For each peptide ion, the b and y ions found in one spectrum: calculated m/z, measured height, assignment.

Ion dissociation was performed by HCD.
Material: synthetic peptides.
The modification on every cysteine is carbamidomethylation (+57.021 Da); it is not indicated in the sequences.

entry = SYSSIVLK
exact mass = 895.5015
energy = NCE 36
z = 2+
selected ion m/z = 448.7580
809.477 <3> y7
646.413 <90> y6
559.381 <19> y5
472.349 <12> y4
359.265 <51> y3
338.135 <4> b3
260.197 <100> y2
251.103 <32> b2
147.113 <66> y1
$$$$

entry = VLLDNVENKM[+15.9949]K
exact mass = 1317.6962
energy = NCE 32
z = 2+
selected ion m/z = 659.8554
1219.635 <5> y10
1106.551 <65> y9
993.467 <79> y8
878.440 <39> y7
610.321 <5> y10 2+
553.779 <14> y9 2+
536.286 <12> y4
497.237 <7> y8 2+
441.271 <17> b4
439.724 <5> y7 2+
326.244 <5> b3
294.148 <8> y2
213.160 <100> b2
147.113 <12> y1
$$$$

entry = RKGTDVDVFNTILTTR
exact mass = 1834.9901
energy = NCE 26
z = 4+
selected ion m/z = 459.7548
1018.532 <2> b9
871.463 <5> b8
772.395 <5> b7
704.430 <3> y6
657.368 <1> b6
617.315 <21> b11 2+
603.382 <11> y5
566.791 <19> b10 2+
509.769 <11> b9 2+
490.298 <100> y4
436.235 <19> b8 2+
411.879 <5> b11 3+
386.701 <6> b7 2+
377.214 <26> y3
329.188 <2> b6 2+
279.653 <1> b5 2+
276.167 <3> y2
245.653 <3> y4 2+
175.119 <3> y1
$$$$

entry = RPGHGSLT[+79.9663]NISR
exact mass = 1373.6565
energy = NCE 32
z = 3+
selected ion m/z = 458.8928
705.379 <17> b7
592.295 <69> b6
505.263 <21> b5
489.278 <73> y4
448.242 <48> b4
375.235 <29> y3
353.193 <7> b7 2+
311.183 <31> b3
296.651 <100> b6 2+
262.151 <39> y2
254.161 <14> b2
253.135 <69> b5 2+
224.624 <76> b4 2+
175.119 <43> y1
$$$$

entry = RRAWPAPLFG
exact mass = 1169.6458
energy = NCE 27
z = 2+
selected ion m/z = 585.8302
948.553 <8> b8
787.414 <14> y7
738.416 <27> b6
601.334 <20> y6
570.326 <14> b4
548.314 <100> b9 2+
474.780 <90> b8 2+
433.245 <46> y4
418.238 <26> b7 2+
384.247 <8> b3
369.712 <32> b6 2+
313.210 <7> b2
223.108 <39> y2
$$$$

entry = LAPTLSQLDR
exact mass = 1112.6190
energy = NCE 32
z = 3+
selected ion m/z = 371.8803
832.452 <84> y7
731.405 <55> y6
618.321 <29> y5
465.256 <7> y8 2+
403.230 <55> y3
290.146 <46> y2
185.128 <45> b2
175.119 <100> y1
$$$$

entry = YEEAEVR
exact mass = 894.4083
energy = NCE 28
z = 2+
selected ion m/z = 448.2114
732.352 <47> y6
603.310 <100> y5
474.267 <23> y4
422.156 <4> b3
403.230 <5> y3
293.113 <21> b2
274.187 <19> y2
175.119 <12> y1
$$$$

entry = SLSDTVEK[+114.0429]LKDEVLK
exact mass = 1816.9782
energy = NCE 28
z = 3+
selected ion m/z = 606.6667
809.438 <100> y13 2+
765.922 <11> y12 2+
708.409 <9> y11 2+
657.885 <4> y10 2+
608.351 <3> y9 2+
288.155 <1> b3
260.197 <1> y2
201.123 <13> b2
147.113 <1> y1
$$$$

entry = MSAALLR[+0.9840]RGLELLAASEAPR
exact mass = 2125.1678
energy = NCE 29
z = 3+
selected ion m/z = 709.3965
1312.741 <12> b12
1199.656 <21> b11
1070.614 <4> b10
998.071 <16> y19 2+
957.530 <3> b9
954.555 <18> y18 2+
927.526 <12> y9
919.036 <9> y17 2+
883.518 <12> y16 2+
826.976 <11> y15 2+
814.442 <32> y8
770.434 <12> y14 2+
748.935 <4> b14 2+
713.416 <3> b13 2+
701.358 <100> y7
656.874 <26> b12 2+
630.321 <60> y6
600.332 <70> b11 2+
587.322 <2> b6
559.283 <38> y5
535.811 <10> b10 2+
479.269 <4> b9 2+
472.251 <13> y4
343.209 <11> y3
290.117 <3> b3
272.172 <11> y2
219.080 <4> b2
$$$$

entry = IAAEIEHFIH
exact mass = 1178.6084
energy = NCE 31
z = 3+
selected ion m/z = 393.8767
995.495 <2> y8
924.457 <6> y7
911.462 <2> b8
795.415 <13> y6
682.331 <18> y5
553.288 <20> y4
533.769 <9> y9 2+
498.251 <18> y8 2+
462.732 <9> y7 2+
416.229 <17> y3
398.211 <24> y6 2+
385.208 <2> b4
341.669 <3> y5 2+
277.148 <7> y4 2+
269.161 <24> y2
256.166 <2> b3
185.128 <13> b2
156.077 <100> y1
$$$$

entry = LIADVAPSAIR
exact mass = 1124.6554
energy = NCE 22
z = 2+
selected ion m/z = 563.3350
899.495 <82> y9
828.457 <19> y8
713.430 <15> y7
614.362 <56> y6
583.345 <15> b6
543.325 <60> y5
512.308 <23> b5
506.793 <5> y10 2+
450.251 <6> y9 2+
446.272 <1> y4
413.239 <19> b4
298.213 <20> b3
288.203 <1> y2
227.175 <100> b2
175.119 <2> y1
$$$$

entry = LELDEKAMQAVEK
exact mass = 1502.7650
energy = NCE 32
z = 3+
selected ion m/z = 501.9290
1148.562 <9> y10
1033.535 <11> y9
904.492 <20> y8
799.420 <4> b7
776.397 <82> y7
705.360 <40> y6
695.848 <47> y12 2+
631.326 <100> y11 2+
600.288 <2> b5
574.784 <48> y10 2+
574.320 <20> y5
565.282 <2> b10 2+
529.763 <1> b9 2+
517.271 <42> y9 2+
471.245 <3> b4
452.750 <26> y8 2+
446.261 <24> y4
375.224 <17> y3
356.218 <4> b3
353.184 <4> y6 2+
276.155 <37> y2
243.134 <91> b2
147.113 <40> y1
$$$$

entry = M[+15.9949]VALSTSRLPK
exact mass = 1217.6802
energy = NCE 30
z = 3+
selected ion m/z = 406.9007
901.547 <16> y8
788.462 <100> y7
701.430 <44> y6
600.383 <30> y5
536.330 <5> y10 2+
513.351 <4> y4
486.795 <49> y9 2+
451.277 <43> y8 2+
394.735 <64> y7 2+
351.219 <15> y6 2+
318.148 <10> b3
300.695 <4> y5 2+
247.111 <14> b2
244.166 <29> y2
147.113 <25> y1
$$$$

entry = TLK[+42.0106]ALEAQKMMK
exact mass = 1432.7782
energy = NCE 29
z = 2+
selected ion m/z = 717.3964
1287.680 <10> b11
1219.654 <41> y10
1156.639 <8> b10
1049.548 <83> y9
978.511 <56> y8
897.504 <2> b8
865.427 <42> y7
769.445 <2> b7
736.384 <26> y6
698.408 <8> b6
666.873 <12> y11 2+
665.347 <8> y5
610.331 <100> y10 2+
578.823 <3> b10 2+
569.366 <6> b5
537.289 <13> y4
456.282 <19> b4
409.194 <12> y3
385.245 <41> b3
278.153 <11> y2
215.139 <13> b2
147.113 <22> y1
$$$$